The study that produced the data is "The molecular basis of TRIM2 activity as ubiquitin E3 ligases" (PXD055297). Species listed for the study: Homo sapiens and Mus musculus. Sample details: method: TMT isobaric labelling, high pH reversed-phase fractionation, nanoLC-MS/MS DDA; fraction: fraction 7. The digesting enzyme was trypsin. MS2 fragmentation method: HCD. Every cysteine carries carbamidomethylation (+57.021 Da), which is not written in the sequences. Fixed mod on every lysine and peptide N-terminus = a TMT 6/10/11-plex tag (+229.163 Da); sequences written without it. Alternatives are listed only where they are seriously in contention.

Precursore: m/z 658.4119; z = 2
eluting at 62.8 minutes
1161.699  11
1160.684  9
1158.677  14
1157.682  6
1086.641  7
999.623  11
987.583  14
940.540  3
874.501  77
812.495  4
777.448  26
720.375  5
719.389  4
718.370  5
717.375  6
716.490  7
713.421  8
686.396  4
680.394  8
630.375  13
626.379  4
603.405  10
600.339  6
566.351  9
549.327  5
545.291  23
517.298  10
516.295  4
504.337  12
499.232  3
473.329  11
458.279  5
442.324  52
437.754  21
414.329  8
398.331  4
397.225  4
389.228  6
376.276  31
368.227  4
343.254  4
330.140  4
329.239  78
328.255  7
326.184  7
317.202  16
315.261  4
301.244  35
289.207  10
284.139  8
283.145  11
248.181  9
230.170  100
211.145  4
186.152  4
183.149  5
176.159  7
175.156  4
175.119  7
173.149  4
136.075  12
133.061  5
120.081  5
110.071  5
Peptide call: VLPPNW(kyn)K
Assignment confidence: strong
Theoretical neutral mass: 1314.8066 Da | Backbone bonds with an ion: 6 of 6 | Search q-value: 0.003 | Residues whose order the peaks leave open: none
Annotated peaks:
1161.699  11 "n/a"
1160.684  9 "n/a"
1158.677  14 "n/a"
1157.682  6 "n/a"
1086.641  7 "n/a"
999.623  11 "n/a"
987.583  14 "y6"
940.540  3 "b6"
874.501  77 "y5"
812.495  4 "n/a"
777.448  26 "y4"
720.375  5 "n/a"
719.389  4 "n/a"
718.370  5 "n/a"
717.375  6 "n/a"
716.490  7 "n/a"
713.421  8 "n/a"
686.396  4 "n/a"
680.394  8 "y3"
630.375  13 "n/a"
626.379  4 "n/a"
603.405  10 "n/a"
600.339  6 "n/a"
566.351  9 "y2"
549.327  5 "y2-NH3"
545.291  23 "n/a"
517.298  10 "n/a"
516.295  4 "n/a"
504.337  12 "n/a"
499.232  3 "internal PPNW(kyn)"
473.329  11 "n/a"
458.279  5 "n/a"
442.324  52 "b2"
437.754  21 "y5++"
414.329  8 "a2"
398.331  4 "n/a"
397.225  4 "n/a"
389.228  6 "y4++"
376.276  31 "y1"
368.227  4 "n/a"
343.254  4 "n/a"
330.140  4 "n/a"
329.239  78 "b1"
328.255  7 "n/a"
326.184  7 "n/a"
317.202  16 "n/a"
315.261  4 "n/a"
301.244  35 "a1"
289.207  10 "n/a"
284.139  8 "n/a"
283.145  11 "n/a"
248.181  9 "n/a"
230.170  100 "intact tag"
211.145  4 "internal LP"
186.152  4 "n/a"
183.149  5 "internal LP-CO"
176.159  7 "n/a"
175.156  4 "n/a"
175.119  7 "n/a"
173.149  4 "n/a"
136.075  12 "n/a"
133.061  5 "n/a"
120.081  5 "n/a"
110.071  5 "n/a"